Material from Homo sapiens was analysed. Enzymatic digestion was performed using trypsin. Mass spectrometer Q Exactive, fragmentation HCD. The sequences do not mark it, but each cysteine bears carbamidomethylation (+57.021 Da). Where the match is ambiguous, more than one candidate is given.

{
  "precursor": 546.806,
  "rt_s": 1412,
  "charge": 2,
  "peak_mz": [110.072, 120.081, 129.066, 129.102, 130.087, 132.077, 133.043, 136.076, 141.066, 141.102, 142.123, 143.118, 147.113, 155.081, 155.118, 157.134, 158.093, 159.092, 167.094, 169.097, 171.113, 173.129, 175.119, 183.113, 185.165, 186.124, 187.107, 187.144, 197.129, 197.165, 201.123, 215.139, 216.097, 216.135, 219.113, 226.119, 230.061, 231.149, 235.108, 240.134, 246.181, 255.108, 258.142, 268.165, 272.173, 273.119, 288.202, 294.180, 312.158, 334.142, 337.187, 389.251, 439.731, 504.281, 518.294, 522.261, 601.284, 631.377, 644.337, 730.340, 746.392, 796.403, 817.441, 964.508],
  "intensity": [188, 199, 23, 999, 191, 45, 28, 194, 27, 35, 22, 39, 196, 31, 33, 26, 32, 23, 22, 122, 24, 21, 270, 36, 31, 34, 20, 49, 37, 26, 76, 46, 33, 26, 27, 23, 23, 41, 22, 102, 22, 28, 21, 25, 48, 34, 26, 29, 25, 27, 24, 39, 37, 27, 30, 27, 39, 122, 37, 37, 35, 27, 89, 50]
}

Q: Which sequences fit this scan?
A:
* KFADIGNTVK (prob. 0.99)

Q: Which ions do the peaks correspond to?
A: Imm-F 120.08, y1-H2O 129.10, y1-NH3 130.09, y1 147.11, y2 246.18, internal GNT-H2O 255.11, internal GNT 273.12, internal FAD 334.14, y5 518.29, y6 631.38, y8 817.44, y9 964.51

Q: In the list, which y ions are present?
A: y1, y2, y5, y6, y8 and y9.

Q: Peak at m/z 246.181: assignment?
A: The m/z 246.181 peak is y2, meaning the last 2 residues (VK), charge 1+.